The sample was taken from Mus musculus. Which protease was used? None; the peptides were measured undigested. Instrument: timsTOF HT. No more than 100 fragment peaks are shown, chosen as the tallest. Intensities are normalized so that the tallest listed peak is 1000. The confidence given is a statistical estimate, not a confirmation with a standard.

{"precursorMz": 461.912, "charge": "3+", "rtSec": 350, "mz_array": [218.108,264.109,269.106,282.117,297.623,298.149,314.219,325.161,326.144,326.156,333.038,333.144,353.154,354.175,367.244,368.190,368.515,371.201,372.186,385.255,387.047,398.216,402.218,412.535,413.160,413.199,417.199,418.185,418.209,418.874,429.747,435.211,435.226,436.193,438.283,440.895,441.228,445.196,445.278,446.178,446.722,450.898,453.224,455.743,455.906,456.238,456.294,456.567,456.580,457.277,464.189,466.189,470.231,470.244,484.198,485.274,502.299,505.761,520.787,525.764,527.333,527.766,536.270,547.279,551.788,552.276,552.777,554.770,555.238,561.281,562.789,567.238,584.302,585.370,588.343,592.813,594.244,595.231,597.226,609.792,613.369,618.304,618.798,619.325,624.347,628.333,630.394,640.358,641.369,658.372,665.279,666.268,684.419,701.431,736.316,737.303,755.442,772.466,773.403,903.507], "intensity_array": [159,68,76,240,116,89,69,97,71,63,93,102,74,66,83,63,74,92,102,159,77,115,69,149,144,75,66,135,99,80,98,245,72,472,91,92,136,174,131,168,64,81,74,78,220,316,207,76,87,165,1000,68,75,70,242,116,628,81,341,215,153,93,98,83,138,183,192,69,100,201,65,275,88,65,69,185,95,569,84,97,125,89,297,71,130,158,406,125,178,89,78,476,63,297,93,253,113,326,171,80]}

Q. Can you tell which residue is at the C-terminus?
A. It is leucine or isoleucine (L/I).

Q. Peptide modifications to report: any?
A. No reportable modification.

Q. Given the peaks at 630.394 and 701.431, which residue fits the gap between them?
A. That is a gap of 71.037, so it matches alanine (A) (residue mass 71.037).

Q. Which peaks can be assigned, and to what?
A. 445.278 y4; 502.299 y5; 630.394 y6; 701.431 y7; 772.466 y8; 903.507 y9; 520.787 y10 2+; 592.813 y12 2+; 628.333 y13 2+; 470.231 b10 2+; 485.274 y5-NH3; 613.369 y6-NH3; 755.442 y8-NH3; 584.302 y12-NH3 2+; 619.325 y13-H2O 2+; 326.144 b4-H2O; 464.189 b5-NH3; 594.244 b6-H2O; 595.231 b6-NH3; 297.623 b6-H2O 2+; 665.279 b7-H2O; 666.268 b7-NH3; 333.144 b7-H2O 2+; 736.316 b8-H2O; 737.303 b8-NH3; 525.764 b11-NH3 2+; 561.281 b12-NH3 2+; 618.304 b13-NH3 2+; 455.906 precursor-H2O 3+; 456.238 precursor-NH3 3+; 269.106 internal HM; 314.219 internal KGK; 353.154 internal AGSH; 371.201 internal GKAN; 385.255 internal AKGK; 402.218 internal MAAK; 413.160 internal GSHM

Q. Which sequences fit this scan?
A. QAGSHMAAKGKANL
How sure: secure

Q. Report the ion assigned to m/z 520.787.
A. It is y10 2+ at m/z 520.787: the last 10 residues (HMAAKGKANL), charge 2+.

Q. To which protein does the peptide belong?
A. Catalase (Cat, P24270), residues 514 to 527.

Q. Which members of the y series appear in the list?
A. y4, y5, y6, y7, y8, y9, y10, y12 and y13.